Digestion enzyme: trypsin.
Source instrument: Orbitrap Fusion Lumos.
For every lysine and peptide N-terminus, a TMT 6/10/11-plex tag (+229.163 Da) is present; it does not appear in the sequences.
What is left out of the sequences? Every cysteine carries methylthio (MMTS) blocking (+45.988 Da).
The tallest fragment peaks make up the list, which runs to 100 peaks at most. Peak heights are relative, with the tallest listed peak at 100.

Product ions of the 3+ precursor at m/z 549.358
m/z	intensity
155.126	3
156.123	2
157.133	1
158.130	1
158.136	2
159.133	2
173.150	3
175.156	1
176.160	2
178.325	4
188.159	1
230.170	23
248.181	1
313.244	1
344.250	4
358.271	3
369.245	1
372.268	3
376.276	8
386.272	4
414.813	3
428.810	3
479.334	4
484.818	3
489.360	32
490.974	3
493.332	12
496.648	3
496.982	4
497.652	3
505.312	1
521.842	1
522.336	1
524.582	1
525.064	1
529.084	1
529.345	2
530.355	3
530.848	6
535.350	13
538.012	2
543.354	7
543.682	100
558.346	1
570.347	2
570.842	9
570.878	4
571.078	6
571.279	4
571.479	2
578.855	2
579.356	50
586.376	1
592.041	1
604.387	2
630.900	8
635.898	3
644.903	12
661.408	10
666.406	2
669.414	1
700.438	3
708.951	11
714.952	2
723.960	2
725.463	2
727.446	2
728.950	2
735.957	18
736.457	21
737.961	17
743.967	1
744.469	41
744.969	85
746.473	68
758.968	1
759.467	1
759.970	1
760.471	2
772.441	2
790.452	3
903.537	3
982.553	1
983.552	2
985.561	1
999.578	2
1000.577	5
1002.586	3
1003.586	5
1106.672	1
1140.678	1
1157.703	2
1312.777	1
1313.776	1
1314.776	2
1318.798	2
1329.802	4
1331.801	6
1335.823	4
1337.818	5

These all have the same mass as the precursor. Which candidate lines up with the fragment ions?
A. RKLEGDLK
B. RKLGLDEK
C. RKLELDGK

A
b and y ions with a match: 15 for A, 9 for B and 10 for C.

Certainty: 0.99
Annotation:
- 376.276: y1
- 489.360: y2
- 604.387: y3
- 661.408: y4
- 790.452: y5
- 903.537: y6
- 630.900: y7²⁺
- 386.272: b1
- 372.268: b2²⁺
- 428.810: b3²⁺
- 493.332: b4²⁺
- 521.842: b5²⁺
- 1157.703: b6
- 579.356: b6²⁺
- 635.898: b7²⁺
- 586.376: y3-H2O
- 772.441: y5-H2O
- 484.818: b4-NH3²⁺
- 1140.678: b6-NH3
- 570.347: b6-H2O²⁺
- 570.842: b6-NH3²⁺
- 543.354: p-H2O³⁺
- 543.682: p-NH3³⁺
- 230.170: intact tag